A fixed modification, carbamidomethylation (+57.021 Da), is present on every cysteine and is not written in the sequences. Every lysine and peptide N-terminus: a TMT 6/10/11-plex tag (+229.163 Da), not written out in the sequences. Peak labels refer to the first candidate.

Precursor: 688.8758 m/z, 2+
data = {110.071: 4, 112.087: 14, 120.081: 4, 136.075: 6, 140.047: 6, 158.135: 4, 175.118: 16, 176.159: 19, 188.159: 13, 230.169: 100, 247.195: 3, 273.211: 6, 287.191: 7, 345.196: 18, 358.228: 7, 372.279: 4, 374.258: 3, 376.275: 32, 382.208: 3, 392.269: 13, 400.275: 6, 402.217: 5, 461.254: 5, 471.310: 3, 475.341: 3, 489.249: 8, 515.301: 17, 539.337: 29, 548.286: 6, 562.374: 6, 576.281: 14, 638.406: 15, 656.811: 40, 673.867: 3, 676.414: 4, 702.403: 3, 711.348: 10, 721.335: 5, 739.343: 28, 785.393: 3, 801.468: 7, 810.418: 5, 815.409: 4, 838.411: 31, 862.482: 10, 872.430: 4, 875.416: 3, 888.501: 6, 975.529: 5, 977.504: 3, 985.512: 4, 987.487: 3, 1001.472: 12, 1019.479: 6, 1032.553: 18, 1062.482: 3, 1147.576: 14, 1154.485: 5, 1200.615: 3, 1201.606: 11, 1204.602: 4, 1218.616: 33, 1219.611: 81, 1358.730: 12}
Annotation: cleaved tag at 230.169; y1 at 376.275; b6 at 838.411; y2 at 539.337; b5 at 739.343; b1 at 345.196; y7 at 1032.553; y3 at 638.406; b4 at 576.281; b7 at 1001.472; a5 at 711.348; b3 at 489.249; y4 at 801.468; y5 at 888.501; imm. Y at 136.075; a4 at 548.286; y6 at 975.529; b5-H2O at 721.335; a6 at 810.418; b2 at 402.217; a3 at 461.254
Top hit: DGSSYVYK (99%)
Molecular formula: C57[13C]8H99N11[15N]2O19
Monoisotopic mass: 1375.7389 Da
Matched intensity: 46%
Backbone bonds with an ion: 7 of 7
From protein: Uncharacterized protein (NEMVEDRAFT_v1g248794, A7T7A8)
Protein positions: 20-27
Precursor neutral mass: 1375.737 Da
Order not fixed by the main ion series: none

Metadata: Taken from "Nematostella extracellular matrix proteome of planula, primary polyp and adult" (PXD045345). Source species: Nematostella vectensis. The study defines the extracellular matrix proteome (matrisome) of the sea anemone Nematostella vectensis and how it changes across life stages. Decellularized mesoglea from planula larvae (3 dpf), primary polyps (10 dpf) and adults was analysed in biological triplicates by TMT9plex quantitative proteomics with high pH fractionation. Sample conditions: material: decellularized mesoglea (extracellular matrix). Protease used: trypsin. Run on Q Exactive.